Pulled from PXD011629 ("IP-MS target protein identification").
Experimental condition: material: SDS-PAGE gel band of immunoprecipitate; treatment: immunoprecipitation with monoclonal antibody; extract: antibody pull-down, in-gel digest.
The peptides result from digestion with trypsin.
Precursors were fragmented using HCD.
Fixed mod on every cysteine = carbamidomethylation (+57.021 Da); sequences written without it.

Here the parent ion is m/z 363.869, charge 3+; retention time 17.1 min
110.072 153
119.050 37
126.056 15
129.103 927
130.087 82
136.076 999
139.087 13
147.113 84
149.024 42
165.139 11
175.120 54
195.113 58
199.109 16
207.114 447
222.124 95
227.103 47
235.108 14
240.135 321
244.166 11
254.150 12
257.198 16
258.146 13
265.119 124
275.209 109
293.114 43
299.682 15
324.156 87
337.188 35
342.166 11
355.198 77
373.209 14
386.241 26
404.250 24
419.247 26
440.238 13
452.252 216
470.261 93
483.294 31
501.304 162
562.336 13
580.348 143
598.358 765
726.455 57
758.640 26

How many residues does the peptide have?
Residues: 9.

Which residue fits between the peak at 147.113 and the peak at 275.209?
For a gap of 128.096, the match is lysine (K), with residue mass 128.095.

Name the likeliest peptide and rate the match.
AYEKPPEKK
Reliability: 99%

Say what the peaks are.
129.10 [y1-H2O]; 130.09 [y1-NH3]; 136.08 [imm Y]; 147.11 [y1]; 195.11 [PP internal]; 199.11 [PE-CO internal]; 207.11 [a2]; 227.10 [PE internal]; 235.11 [b2]; 240.14 [EK-H2O internal]; 257.20 [y2-H2O]; 258.15 [EK internal]; 265.12 [YE-CO internal]; 275.21 [y2]; 293.11 [YE internal]; 299.68 [y5(2+)]; 324.16 [PPE internal]; 337.19 [EKP-H2O internal]; 355.20 [EKP internal]; 386.24 [y3-H2O]; 404.25 [y3]; 419.25 [y7-H2O(2+)]; 452.25 [EKPP internal]; 483.29 [y4-H2O]; 501.30 [y4]; 580.35 [y5-H2O]; 598.36 [y5]; 726.46 [y6]

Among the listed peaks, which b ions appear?
b2.

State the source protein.
Interleukin enhancer-binding factor 2 (ILF2, Q12905, Homo sapiens), residues 357 to 365.

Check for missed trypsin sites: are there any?
After K8; 1 in total.